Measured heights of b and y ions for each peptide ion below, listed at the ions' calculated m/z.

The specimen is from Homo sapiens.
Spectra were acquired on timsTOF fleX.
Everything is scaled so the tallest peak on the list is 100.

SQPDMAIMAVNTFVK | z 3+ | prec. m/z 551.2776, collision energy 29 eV
630.255 80% "b6"; 743.339 100% "b7"; 778.446 57% "y7"; 909.486 75% "y8"; 1022.570 30% "y9"; 1044.485 50% "b10"; 1093.607 35% "y10"

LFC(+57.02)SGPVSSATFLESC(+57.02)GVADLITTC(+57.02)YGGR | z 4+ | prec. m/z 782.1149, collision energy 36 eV
662.297 37% "b6"; 663.330 92% "y12²⁺"; 713.304 100% "y6"; 761.365 32% "b7"; 814.351 20% "y7"; 879.893 33% "y16²⁺"; 927.435 24% "y8"; 935.429 32% "b9";
936.435 48% "y17²⁺"; 1006.466 99% "b10"; 1040.519 11% "y9"; 1060.493 55% "y19²⁺"; 1107.514 56% "b11"; 1139.528 13% "y21²⁺"; 1226.583 38% "y11"; 1325.652 25% "y12"

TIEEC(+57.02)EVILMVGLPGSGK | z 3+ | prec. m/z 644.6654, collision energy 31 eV
714.414 87% "y8"; 845.455 100% "y9"; 859.429 83% "y16²⁺"; 861.366 53% "b7"; 958.539 17% "y10"; 974.450 43% "b8"; 1071.623 33% "y11"; 1087.534 58% "b9"

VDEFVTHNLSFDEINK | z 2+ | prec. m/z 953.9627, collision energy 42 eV
852.410 100% "y7"; 942.432 37% "b8"; 965.494 16% "y8"; 1055.516 45% "b9"; 1079.537 73% "y9"; 1216.596 15% "y10"

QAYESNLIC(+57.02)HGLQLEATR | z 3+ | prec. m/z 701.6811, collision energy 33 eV
649.338 16% "y11²⁺"; 806.368 52% "b7"; 870.939 100% "y15²⁺"; 887.495 12% "y8"; 919.452 40% "b8"; 952.470 73% "y16²⁺"; 987.989 60% "y17²⁺"; 1024.553 34% "y9";
1184.584 57% "y10"